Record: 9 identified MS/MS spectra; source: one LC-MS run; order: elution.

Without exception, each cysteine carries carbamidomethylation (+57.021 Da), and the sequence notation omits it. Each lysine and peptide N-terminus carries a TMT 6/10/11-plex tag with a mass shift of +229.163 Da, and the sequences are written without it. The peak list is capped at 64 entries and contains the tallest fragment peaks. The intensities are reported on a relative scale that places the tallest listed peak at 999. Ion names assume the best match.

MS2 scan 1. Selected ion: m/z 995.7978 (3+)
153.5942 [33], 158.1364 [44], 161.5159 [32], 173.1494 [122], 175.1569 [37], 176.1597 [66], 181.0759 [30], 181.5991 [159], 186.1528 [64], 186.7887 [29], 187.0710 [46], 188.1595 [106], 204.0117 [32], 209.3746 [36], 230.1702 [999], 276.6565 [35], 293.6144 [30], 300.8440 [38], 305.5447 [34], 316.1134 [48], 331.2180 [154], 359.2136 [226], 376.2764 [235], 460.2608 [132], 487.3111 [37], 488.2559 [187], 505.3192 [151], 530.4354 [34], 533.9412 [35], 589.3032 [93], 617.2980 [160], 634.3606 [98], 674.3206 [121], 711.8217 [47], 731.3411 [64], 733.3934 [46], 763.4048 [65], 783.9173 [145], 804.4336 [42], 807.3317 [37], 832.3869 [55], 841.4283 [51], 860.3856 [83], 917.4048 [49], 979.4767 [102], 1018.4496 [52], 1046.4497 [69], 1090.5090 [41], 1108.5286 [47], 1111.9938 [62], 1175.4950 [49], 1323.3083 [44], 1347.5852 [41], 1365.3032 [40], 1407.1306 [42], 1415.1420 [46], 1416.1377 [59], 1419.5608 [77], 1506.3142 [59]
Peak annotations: 376.2764 -> y1 +K, 505.3192 -> y2 +E, 634.3606 -> y3 +E, 763.4048 -> y4 +E, 979.4767 -> y6 +SE, 1108.5286 -> y7 +E, 733.3934 -> y8++ +K, 783.9173 -> y9++ +T, 841.4283 -> y10++ +D, 359.2136 -> b1 +E, 488.2559 -> b2 +E, 617.2980 -> b3 +E, 674.3206 -> b4 +G, 731.3411 -> b5 +G, 860.3856 -> b6 +E, 917.4048 -> b7 +G, 1046.4497 -> b8 +E, 1175.4950 -> b9 +E, 1419.5608 -> b11 +ED, 1111.9938 -> b16++, 487.3111 -> y2-H2O, 1090.5090 -> y7-H2O, 331.2180 -> a1, 460.2608 -> a2, 589.3032 -> a3, 832.3869 -> a6, 1018.4496 -> a8, 187.0710 -> internal EG, 316.1134 -> internal EEG, 230.1702 -> intact tag
Possible peptides:
#1 EEEGGEGEEEDTKESEEEEK: almost certain, 99%

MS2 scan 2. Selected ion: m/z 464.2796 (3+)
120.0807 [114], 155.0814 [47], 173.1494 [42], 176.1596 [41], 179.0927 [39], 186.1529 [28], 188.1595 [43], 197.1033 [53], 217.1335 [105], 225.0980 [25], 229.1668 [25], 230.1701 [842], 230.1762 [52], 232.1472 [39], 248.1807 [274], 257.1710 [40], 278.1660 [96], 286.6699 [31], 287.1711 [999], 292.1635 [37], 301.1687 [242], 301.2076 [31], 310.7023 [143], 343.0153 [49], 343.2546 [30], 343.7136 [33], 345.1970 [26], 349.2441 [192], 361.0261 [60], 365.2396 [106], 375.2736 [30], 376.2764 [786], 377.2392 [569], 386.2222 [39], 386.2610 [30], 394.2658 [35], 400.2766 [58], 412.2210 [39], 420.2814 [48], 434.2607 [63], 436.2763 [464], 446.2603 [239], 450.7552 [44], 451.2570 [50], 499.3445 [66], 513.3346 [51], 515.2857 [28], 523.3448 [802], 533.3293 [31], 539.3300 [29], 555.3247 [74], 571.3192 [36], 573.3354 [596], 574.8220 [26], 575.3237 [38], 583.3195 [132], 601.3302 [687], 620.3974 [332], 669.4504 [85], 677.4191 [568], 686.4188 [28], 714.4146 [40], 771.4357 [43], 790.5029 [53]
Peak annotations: 376.2764 -> y1 +K, 523.3448 -> y2 +F, 620.3974 -> y3 +P, 310.7023 -> y3++, 677.4191 -> y4 +G, 790.5029 -> y5 +L, 377.2392 -> b1 +F, 601.3302 -> b3 +SH, 301.1687 -> b3++, 714.4146 -> b4 +L, 771.4357 -> b5 +G, 386.2222 -> b5++, 446.2603 -> b2-H2O, 583.3195 -> b3-H2O, 292.1635 -> b3-H2O++, 349.2441 -> a1, 436.2763 -> a2, 573.3354 -> a3, 686.4188 -> a4, 155.0814 -> internal GP, 197.1033 -> internal SH-CO, 225.0980 -> internal SH, 120.0807 -> F immonium, 230.1701 -> intact tag
Possible peptides:
#1 FSHLGPFK: almost certain, 99%

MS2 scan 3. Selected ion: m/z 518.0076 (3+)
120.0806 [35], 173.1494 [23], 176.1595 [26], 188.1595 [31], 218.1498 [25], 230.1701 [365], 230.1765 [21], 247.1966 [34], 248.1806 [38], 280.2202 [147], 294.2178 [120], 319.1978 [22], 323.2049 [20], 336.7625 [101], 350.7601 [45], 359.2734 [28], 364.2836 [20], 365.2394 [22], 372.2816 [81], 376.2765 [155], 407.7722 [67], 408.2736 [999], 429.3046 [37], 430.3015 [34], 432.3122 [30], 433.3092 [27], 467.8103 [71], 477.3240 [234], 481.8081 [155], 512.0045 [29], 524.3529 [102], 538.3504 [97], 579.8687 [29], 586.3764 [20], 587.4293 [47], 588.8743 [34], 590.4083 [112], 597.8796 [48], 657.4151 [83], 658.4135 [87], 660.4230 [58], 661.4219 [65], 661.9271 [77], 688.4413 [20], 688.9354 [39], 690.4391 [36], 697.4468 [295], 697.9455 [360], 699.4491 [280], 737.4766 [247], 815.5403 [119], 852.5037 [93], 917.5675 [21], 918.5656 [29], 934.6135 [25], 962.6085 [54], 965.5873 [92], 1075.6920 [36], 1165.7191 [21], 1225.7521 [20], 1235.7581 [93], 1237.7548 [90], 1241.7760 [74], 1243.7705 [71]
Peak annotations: 376.2765 -> y1 +K, 477.3240 -> y2 +T, 590.4083 -> y3 +L, 737.4766 -> y4 +F, 852.5037 -> y5 +D, 965.5873 -> y6 +I, 587.4293 -> b1 +K, 294.2178 -> b1++, 350.7601 -> b2++ +I, 815.5403 -> b3 +D, 408.2736 -> b3++, 962.6085 -> b4 +F, 481.8081 -> b4++, 1075.6920 -> b5 +L, 538.3504 -> b5++, 588.8743 -> b6++ +T, 579.8687 -> b6-H2O++, 934.6135 -> a4, 512.0045 -> precursor-H2O+++, 120.0806 -> F immonium, 230.1701 -> intact tag
Possible peptides:
#1 KIDFLTK: almost certain, 99%

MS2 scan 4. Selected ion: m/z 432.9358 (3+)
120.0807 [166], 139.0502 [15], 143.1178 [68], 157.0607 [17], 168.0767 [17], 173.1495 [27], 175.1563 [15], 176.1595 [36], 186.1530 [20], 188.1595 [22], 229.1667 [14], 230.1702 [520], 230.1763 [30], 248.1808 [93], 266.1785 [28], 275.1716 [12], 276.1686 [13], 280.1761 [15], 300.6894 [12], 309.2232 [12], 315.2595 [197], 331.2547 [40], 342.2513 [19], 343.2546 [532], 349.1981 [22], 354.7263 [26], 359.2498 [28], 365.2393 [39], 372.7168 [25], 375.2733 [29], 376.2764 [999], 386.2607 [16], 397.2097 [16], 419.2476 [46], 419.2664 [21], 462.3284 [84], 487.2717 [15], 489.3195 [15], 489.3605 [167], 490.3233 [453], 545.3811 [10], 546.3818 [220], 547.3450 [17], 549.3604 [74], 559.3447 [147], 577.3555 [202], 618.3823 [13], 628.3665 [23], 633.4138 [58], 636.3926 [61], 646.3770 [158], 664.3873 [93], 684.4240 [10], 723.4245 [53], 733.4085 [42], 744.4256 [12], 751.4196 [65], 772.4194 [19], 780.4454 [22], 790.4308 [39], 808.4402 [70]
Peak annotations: 376.2764 -> y1 +K, 489.3605 -> y2 +L, 546.3818 -> y3 +G, 633.4138 -> y4 +S, 343.2546 -> b1 +L, 490.3233 -> b2 +F, 577.3555 -> b3 +S, 664.3873 -> b4 +S, 751.4196 -> b5 +S, 808.4402 -> b6 +G, 359.2498 -> y1-NH3, 559.3447 -> b3-H2O, 646.3770 -> b4-H2O, 733.4085 -> b5-H2O, 790.4308 -> b6-H2O, 315.2595 -> a1, 462.3284 -> a2, 549.3604 -> a3, 636.3926 -> a4, 723.4245 -> a5, 780.4454 -> a6, 120.0807 -> F immonium, 230.1702 -> intact tag
Possible peptides:
#1 LFSSSGLK: almost certain, 99%

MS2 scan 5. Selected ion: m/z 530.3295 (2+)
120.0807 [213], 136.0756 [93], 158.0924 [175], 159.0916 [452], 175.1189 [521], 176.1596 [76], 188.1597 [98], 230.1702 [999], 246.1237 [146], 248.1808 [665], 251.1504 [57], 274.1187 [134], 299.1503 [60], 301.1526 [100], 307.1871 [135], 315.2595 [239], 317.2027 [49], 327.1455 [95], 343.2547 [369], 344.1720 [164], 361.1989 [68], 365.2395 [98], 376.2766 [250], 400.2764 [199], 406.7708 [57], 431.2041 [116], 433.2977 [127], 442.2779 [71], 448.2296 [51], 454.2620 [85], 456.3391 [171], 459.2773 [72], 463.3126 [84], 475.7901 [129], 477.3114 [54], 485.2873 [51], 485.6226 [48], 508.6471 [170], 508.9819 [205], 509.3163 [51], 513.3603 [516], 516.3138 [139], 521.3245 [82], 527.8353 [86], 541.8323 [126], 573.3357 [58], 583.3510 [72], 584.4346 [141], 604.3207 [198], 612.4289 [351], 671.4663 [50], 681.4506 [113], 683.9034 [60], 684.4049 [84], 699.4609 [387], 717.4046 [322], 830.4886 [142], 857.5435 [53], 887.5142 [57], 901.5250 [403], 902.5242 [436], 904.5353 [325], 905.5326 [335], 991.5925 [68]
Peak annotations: 175.1189 -> y1 +R, 361.1989 -> y2 +W, 448.2296 -> y3 +S, 604.3207 -> y5 +GV, 717.4046 -> y6 +L, 343.2547 -> b1 +L, 456.3391 -> b2 +L, 513.3603 -> b3 +G, 612.4289 -> b4 +V, 699.4609 -> b5 +S, 158.0924 -> y1-NH3, 344.1720 -> y2-NH3, 431.2041 -> y3-NH3, 681.4506 -> b5-H2O, 315.2595 -> a1, 584.4346 -> a4, 671.4663 -> a5, 521.3245 -> precursor-H2O++, 159.0916 -> W immonium, 230.1702 -> intact tag
Possible peptides:
#1 LLGVSWR: almost certain, 99%

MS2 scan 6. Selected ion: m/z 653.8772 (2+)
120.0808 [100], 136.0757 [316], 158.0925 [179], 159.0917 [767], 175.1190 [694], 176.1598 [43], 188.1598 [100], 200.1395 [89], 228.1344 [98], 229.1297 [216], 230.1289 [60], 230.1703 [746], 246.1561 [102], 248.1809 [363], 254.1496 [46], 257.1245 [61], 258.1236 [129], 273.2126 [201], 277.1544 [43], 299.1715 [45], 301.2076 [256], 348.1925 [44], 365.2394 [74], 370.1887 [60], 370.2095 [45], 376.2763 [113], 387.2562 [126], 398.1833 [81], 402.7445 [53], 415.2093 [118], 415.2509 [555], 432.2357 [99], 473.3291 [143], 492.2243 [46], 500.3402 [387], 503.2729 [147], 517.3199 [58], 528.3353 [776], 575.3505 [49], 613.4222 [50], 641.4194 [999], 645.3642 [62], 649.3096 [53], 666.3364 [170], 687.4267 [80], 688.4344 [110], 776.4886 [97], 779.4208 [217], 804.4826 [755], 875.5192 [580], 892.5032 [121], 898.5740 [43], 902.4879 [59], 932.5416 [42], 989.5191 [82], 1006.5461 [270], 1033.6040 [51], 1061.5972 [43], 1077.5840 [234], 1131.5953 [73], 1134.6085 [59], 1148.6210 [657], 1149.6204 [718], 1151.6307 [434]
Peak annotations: 175.1190 -> y1 +R, 246.1561 -> y2 +A, 432.2357 -> y3 +W, 503.2729 -> y4 +A, 666.3364 -> y5 +Y, 779.4208 -> y6 +L, 892.5032 -> y7 +I, 1006.5461 -> y8 +N, 301.2076 -> b1 +A, 415.2509 -> b2 +N, 528.3353 -> b3 +I, 641.4194 -> b4 +L, 804.4826 -> b5 +Y, 875.5192 -> b6 +A, 1061.5972 -> b7 +W, 158.0925 -> y1-NH3, 229.1297 -> y2-NH3, 415.2093 -> y3-NH3, 649.3096 -> y5-NH3, 989.5191 -> y8-NH3, 273.2126 -> a1, 387.2562 -> a2, 500.3402 -> a3, 613.4222 -> a4, 776.4886 -> a5, 1033.6040 -> a7, 645.3642 -> precursor-NH3++, 200.1395 -> internal NI-CO, 228.1344 -> internal NI, 230.1289 -> internal AW-CO, 258.1236 -> internal AW, 277.1544 -> internal LY, 348.1925 -> internal LYA, 492.2243 -> internal YAWA, 136.0757 -> Y immonium, 159.0917 -> W immonium, 230.1703 -> intact tag
Possible peptides:
#1 ANILYAWAR: almost certain, 99%

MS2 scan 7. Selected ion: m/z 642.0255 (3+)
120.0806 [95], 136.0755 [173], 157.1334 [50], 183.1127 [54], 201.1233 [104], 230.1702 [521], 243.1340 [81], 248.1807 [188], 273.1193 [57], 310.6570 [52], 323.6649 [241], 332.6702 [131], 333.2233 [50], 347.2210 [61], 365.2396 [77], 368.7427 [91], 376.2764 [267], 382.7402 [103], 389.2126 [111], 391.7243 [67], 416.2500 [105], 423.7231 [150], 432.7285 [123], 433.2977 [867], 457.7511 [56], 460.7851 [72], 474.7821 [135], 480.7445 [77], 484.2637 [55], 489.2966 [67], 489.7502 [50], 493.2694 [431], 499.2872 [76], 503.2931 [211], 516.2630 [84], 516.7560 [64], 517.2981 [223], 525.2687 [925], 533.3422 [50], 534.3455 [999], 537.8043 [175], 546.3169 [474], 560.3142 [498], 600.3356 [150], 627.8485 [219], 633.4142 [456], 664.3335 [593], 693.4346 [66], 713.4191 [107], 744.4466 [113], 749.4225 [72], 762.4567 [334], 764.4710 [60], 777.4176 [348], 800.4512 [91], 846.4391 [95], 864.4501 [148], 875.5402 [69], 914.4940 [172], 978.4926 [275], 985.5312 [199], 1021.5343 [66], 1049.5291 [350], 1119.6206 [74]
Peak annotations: 376.2764 -> y1 +K, 433.2977 -> y2 +G, 534.3455 -> y3 +T, 633.4142 -> y4 +V, 762.4567 -> y5 +E, 875.5402 -> y6 +L, 416.2500 -> b1 +W, 517.2981 -> b2 +T, 664.3335 -> b3 +M(ox), 777.4176 -> b4 +L, 864.4501 -> b5 +S, 978.4926 -> b6 +N, 1049.5291 -> b7 +A, 744.4466 -> y5-H2O, 499.2872 -> b2-H2O, 600.3356 -> b3-CH4SO, 713.4191 -> b4-CH4SO, 800.4512 -> b5-CH4SO, 846.4391 -> b5-H2O, 914.4940 -> b6-CH4SO, 985.5312 -> b7-CH4SO, 749.4225 -> a4, 1021.5343 -> a7, 183.1127 -> internal LS-H2O, 201.1233 -> internal LS, 243.1340 -> internal LE, 273.1193 -> internal SNA, 230.1702 -> intact tag
Possible peptides:
#1 WTM(ox)LSNALEVTGK: almost certain, 99%

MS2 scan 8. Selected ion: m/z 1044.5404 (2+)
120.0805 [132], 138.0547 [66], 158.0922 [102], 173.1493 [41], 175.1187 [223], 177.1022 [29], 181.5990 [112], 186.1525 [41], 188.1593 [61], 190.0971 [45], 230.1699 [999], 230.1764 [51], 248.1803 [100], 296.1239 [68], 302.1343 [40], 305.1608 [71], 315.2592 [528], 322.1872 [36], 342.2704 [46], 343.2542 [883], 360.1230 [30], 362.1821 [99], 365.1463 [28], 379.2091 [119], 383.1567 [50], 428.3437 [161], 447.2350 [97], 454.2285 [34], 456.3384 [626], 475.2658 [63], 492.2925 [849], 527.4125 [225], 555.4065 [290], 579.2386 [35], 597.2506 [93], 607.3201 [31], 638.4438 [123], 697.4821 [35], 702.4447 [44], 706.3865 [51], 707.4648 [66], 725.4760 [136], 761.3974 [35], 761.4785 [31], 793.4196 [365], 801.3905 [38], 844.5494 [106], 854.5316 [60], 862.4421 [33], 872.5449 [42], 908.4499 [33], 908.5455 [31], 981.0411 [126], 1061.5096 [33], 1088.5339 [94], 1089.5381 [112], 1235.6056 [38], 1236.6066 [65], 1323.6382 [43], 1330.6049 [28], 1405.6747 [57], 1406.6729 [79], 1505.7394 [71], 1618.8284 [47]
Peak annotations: 175.1187 -> y1 +R, 322.1872 -> y2 +F, 379.2091 -> y3 +G, 492.2925 -> y4 +I, 607.3201 -> y5 +D, 706.3865 -> y6 +V, 793.4196 -> y7 +S, 908.4499 -> y8 +D, 343.2542 -> b1 +I, 456.3384 -> b2 +I, 555.4065 -> b3 +V, 702.4447 -> b4 +M(ox), 158.0922 -> y1-NH3, 305.1608 -> y2-NH3, 362.1821 -> y3-NH3, 475.2658 -> y4-NH3, 1088.5339 -> y10-CH4SO, 1235.6056 -> y11-CH4SO, 638.4438 -> b4-CH4SO, 725.4760 -> b5-CH4SO, 872.5449 -> b6-CH4SO, 315.2592 -> a1, 428.3437 -> a2, 527.4125 -> a3, 302.1343 -> internal DSV, 360.1230 -> internal PM(ox)D, 120.0805 -> F immonium, 230.1699 -> intact tag, 1089.5381 -> y10-CH4SO iso1
Possible peptides:
#1 IIVM(ox)SFPM(ox)DSVDIGFR: almost certain, 99%

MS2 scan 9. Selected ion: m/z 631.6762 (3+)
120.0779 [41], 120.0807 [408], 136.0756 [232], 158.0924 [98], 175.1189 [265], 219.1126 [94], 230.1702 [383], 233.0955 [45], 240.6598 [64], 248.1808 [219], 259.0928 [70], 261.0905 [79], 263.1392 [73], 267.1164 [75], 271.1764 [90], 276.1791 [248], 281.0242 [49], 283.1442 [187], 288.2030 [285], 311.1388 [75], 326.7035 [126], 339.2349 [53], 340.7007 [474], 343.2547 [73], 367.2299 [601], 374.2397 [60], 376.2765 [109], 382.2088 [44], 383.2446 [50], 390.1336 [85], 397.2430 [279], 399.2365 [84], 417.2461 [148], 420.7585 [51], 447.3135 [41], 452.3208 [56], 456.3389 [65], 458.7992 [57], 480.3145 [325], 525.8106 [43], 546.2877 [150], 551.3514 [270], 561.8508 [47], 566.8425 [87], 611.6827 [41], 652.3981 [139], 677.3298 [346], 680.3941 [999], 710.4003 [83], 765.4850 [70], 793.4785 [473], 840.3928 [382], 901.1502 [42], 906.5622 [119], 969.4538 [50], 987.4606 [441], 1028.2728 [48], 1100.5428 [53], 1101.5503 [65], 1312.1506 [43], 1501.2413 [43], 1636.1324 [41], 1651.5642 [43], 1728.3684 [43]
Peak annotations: 175.1189 -> y1 +R, 288.2030 -> y2 +L, 417.2461 -> y3 +E, 546.2877 -> y4 +E, 677.3298 -> y5 +M, 840.3928 -> y6 +Y, 987.4606 -> y7 +F, 1100.5428 -> y8 +I, 367.2299 -> b1 +H, 480.3145 -> b2 +I, 240.6598 -> b2++, 551.3514 -> b3 +A, 276.1791 -> b3++, 680.3941 -> b4 +E, 340.7007 -> b4++, 793.4785 -> b5 +L, 397.2430 -> b5++, 906.5622 -> b6 +I, 158.0924 -> y1-NH3, 271.1764 -> y2-NH3, 399.2365 -> y3-H2O, 969.4538 -> y7-H2O, 339.2349 -> a1, 452.3208 -> a2, 652.3981 -> a4, 765.4850 -> a5, 233.0955 -> internal ME-CO, 259.0928 -> internal EE, 261.0905 -> internal ME, 283.1442 -> internal FY-CO, 311.1388 -> internal FY, 390.1336 -> internal MEE, 120.0807 -> F immonium, 136.0756 -> Y immonium, 230.1702 -> intact tag, 1101.5503 -> y8 iso1
Possible peptides:
#1 HIAELIFYMEELR: almost certain, 99%

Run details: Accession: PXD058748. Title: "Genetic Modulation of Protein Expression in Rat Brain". This one is from Rattus norvegicus. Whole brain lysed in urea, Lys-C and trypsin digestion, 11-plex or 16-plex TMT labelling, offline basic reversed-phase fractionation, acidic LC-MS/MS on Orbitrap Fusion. Sample conditions: material: whole brain. Protease for the digest: trypsin. MS2 spectra: HCD, acquired on Orbitrap Fusion.